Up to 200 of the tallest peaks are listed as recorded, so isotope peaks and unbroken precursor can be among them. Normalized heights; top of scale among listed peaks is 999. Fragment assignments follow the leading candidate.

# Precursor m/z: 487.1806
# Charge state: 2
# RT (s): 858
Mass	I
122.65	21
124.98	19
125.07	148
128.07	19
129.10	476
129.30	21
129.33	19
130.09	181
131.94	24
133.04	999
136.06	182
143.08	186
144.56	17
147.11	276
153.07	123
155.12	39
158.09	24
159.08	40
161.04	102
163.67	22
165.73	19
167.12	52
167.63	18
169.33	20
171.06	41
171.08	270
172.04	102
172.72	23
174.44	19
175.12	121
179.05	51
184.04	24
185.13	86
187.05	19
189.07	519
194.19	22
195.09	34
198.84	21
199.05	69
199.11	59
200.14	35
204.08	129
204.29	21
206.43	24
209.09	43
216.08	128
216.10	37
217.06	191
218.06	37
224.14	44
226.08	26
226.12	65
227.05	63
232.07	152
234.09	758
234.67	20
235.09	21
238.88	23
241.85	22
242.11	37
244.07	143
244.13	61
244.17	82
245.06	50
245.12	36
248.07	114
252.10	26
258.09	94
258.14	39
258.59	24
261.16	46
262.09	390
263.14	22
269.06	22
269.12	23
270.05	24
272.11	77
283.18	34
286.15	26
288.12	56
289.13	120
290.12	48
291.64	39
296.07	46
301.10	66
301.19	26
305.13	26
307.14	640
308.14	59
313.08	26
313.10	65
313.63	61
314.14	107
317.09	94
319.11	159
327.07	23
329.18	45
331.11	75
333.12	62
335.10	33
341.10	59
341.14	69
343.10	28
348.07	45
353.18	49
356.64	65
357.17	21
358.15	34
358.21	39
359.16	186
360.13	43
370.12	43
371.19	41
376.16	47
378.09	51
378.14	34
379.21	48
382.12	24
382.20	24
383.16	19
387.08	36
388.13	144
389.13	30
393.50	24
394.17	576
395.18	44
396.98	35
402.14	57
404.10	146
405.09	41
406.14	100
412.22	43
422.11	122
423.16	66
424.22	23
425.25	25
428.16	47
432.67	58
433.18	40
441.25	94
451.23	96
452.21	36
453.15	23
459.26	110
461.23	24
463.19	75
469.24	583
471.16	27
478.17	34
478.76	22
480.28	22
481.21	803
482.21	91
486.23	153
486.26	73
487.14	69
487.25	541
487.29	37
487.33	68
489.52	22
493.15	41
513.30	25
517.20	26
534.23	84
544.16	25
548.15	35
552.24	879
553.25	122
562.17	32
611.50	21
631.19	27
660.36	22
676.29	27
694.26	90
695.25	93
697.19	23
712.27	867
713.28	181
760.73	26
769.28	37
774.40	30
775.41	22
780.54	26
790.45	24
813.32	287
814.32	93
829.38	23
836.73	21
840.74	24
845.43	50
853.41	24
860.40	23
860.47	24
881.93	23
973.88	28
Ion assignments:
m/z 133.04: a1
m/z 552.24: y5
m/z 712.27: y6
m/z 481.21: y4
m/z 234.09: a2
m/z 307.14: y2
m/z 394.17: y3
m/z 129.10: y1-H2O
m/z 262.09: b2
m/z 813.32: y7
m/z 147.11: y1
m/z 713.28: y6 isotope
m/z 130.09: y1-NH3
m/z 319.11: int C[+57.0215]AS
m/z 232.07: int C[+57.0215]A
m/z 404.10: b3-H2O
m/z 244.07: b2-H2O
m/z 204.08: int C[+57.0215]A-CO
m/z 422.11: b3
m/z 553.25: y5 isotope
m/z 289.13: y2-H2O
m/z 248.07: int SC[+57.0215]
m/z 406.14: int C[+57.0215]ASS
m/z 317.09: int SSC[+57.0215]-H2O
m/z 695.25: y6-NH3
m/z 814.32: y7 isotope
m/z 482.21: y4 isotope
m/z 694.26: y6-H2O
m/z 534.23: y5-H2O
m/z 463.19: y4-H2O
m/z 301.10: int C[+57.0215]AS-H2O
m/z 356.64: y6++
m/z 333.12: int TC[+57.0215]A
m/z 308.14: y2 isotope
m/z 290.12: y2-NH3
m/z 376.16: y3-H2O
m/z 395.18: y3 isotope
m/z 493.15: b4
m/z 159.08: int AS
m/z 478.17: precursor-H2O++
m/z 335.10: int SSC[+57.0215]
m/z 562.17: b5-H2O
m/z 235.09: a2 isotope
ID: C[+57.0215]TC[+57.0215]ASSC[+57.0215]K, 0.99
Elemental formula: C34H60N12O15S3 | Error: +0.3 ppm | Bond coverage: 7 of 7 | Precursor neutral mass: 972.347 Da | Residues whose order the peaks leave open: none

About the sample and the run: Species: Homo sapiens. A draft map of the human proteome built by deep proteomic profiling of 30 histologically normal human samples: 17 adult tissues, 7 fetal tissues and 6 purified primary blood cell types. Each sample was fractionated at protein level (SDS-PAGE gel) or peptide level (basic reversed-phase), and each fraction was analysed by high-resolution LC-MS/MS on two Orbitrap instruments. Sample conditions: clinical group: histologically normal; time: fetal; material: liver; extract: basic reversed-phase peptide fractionation; method: basic reversed-phase fractionation, LTQ Orbitrap Elite; fraction: 22. The fragmentation method was HCD.